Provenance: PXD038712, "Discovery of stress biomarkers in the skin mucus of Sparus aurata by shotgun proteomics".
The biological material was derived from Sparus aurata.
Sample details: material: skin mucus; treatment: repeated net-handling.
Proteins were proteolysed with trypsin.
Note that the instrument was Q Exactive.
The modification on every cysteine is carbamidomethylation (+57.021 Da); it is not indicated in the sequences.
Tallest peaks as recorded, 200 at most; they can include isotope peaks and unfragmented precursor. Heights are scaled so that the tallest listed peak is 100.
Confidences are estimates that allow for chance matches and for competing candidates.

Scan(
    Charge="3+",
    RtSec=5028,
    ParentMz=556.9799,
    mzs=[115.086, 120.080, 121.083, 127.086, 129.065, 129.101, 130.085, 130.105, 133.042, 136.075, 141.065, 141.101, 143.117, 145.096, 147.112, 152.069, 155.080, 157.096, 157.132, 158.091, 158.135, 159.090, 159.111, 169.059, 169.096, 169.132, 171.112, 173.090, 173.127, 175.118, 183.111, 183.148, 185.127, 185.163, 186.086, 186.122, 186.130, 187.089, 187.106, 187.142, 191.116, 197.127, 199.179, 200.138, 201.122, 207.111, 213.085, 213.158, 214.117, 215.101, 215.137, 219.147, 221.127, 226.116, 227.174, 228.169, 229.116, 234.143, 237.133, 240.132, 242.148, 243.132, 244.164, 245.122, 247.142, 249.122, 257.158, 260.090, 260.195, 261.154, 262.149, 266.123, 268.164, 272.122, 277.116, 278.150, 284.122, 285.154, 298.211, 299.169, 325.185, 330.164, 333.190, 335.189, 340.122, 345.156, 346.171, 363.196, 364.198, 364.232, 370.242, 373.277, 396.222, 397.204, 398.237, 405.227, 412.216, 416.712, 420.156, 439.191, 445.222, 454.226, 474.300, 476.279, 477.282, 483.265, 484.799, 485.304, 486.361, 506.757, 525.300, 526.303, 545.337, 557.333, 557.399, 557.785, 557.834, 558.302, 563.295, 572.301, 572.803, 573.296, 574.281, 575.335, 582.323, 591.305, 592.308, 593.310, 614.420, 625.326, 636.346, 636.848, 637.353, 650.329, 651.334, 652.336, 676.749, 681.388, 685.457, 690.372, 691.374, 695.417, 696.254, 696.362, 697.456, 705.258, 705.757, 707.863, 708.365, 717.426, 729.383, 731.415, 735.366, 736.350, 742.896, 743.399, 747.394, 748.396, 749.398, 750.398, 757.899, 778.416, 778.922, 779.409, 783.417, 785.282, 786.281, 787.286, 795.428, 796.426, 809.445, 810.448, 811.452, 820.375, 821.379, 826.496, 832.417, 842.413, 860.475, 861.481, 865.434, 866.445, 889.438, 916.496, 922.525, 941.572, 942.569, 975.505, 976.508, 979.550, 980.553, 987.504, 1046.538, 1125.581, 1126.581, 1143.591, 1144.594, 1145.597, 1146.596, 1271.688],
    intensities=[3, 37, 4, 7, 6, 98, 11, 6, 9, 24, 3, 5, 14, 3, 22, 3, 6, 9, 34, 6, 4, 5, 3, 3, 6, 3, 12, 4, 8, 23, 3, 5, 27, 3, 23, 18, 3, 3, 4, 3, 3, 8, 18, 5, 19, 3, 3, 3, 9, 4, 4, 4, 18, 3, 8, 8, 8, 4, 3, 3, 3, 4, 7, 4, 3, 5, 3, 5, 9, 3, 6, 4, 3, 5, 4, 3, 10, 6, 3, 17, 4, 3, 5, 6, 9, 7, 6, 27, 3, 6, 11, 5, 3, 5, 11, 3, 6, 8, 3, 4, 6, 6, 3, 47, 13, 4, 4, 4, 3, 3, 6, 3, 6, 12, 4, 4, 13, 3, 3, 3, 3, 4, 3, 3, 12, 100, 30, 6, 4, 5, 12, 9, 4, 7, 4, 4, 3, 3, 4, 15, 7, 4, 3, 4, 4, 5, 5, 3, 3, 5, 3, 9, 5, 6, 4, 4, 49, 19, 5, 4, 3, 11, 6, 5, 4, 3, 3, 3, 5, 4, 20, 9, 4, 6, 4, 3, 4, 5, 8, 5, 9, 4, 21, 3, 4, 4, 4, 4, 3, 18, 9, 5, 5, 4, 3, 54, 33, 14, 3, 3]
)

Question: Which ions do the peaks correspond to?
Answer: 175.118 y(1), 262.149 y(2), 363.196 y(3), 476.279 y(4), 591.305 y(5), 690.372 y(6), 747.394 y(7), 860.475 y(8), 975.505 y(9), 1046.538 y(10), 1143.591 y(11), 572.301 y(11) 2+, 1271.688 y(12), 636.346 y(12) 2+, 742.896 y(14) 2+, 778.416 y(15) 2+, 185.127 b(2), 299.169 b(3), 398.237 b(4), 809.445 b(8), 405.227 b(8) 2+, 922.525 b(9), 979.550 b(10), 158.091 y(1)-NH3, 245.122 y(2)-NH3, 346.171 y(3)-NH3, 573.296 y(5)-H2O, 574.281 y(5)-NH3, 729.383 y(7)-H2O, 1125.581 y(11)-H2O, 563.295 y(11)-H2O 2+, 396.222 b(8)-H2O 2+, 157.132 a(2), 370.242 a(4), 129.101 int GV-CO, 141.101 int PA-CO, 143.117 int LG-CO, 157.096 int GV, 169.096 int PA, 171.112 int LG, 186.086 int AN, 186.122 int NV-CO, 187.106 int VD-CO, 187.142 int LT-CO, 197.127 int LT-H2O, 201.122 int DL-CO, 214.117 int NV, 215.101 int VD, 215.137 int LT, 228.169 int VK, 229.116 int DL, 272.122 int GVD, 284.122 int PAD, 285.154 int ANV, 330.164 int DLT, 397.204 int PADL, 412.216 int KPAD, 454.226 int PADLG, 130.105 int GV-CO isotope, 158.135 a(2) isotope, 187.089 int AN isotope, 364.198 y(3) isotope, 477.282 y(4) isotope, 572.803 y(11) 2+ isotope, 592.308 y(5) isotope, 593.310 y(5) 2nd isotope, 636.848 y(12) 2+ isotope, 637.353 y(12) 2+ 2nd isotope, 691.374 y(6) isotope, 743.399 y(14) 2+ isotope, 748.396 y(7) isotope, 749.398 y(7) 2nd isotope, 750.398 y(7) 3rd isotope, 778.922 y(15) 2+ isotope, 810.448 b(8) isotope, 811.452 b(8) 2nd isotope, 861.481 y(8) isotope, 976.508 y(9) isotope, 980.553 b(10) isotope, 1126.581 y(11)-H2O isotope, 1144.594 y(11) isotope, 1145.597 y(11) 2nd isotope, 1146.596 y(11) 3rd isotope

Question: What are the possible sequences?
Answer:
- IANVKPADLGVDLTSR, firm